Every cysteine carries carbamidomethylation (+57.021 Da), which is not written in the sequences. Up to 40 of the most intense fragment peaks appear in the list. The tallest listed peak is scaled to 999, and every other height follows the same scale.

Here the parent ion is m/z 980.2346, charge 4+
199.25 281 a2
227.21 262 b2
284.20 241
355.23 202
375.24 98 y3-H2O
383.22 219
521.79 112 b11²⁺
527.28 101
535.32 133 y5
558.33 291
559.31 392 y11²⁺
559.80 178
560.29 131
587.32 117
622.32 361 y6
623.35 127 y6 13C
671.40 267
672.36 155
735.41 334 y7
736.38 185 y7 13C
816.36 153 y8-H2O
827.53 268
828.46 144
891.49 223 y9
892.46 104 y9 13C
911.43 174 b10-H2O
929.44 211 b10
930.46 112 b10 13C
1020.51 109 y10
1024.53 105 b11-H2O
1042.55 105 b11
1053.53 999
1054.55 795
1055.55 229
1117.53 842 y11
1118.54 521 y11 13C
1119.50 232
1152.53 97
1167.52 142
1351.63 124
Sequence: LISDGDVSAAISCAFAGTNIHALM[Oxidation]GIGAAPEGVISAAAM[Oxidation]R, probability 90%
Mods: oxidation on M24 and oxidation on M39 | Formula: C166H273N47O56S3 | Precursor error: -0.7 ppm | Bonds covered: 9 of 39 | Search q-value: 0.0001 | From protein: D-fructose 1,6-bisphosphatase class 2/sedoheptulose 1,7-bisphosphatase (Tery_0948, Q117I5) | Location: 195-234 | Organism: Trichodesmium erythraeum | Residues whose order the peaks leave open: S3-A10, S12-A29, G32-V33, A36-R40

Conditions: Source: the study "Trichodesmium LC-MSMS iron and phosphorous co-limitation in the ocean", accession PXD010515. The sample analysed here came from Trichodesmium erythraeum IMS101. Protease used: trypsin. Spectrometer: Orbitrap Fusion. Fragment m/z values are accurate only to about 0.5.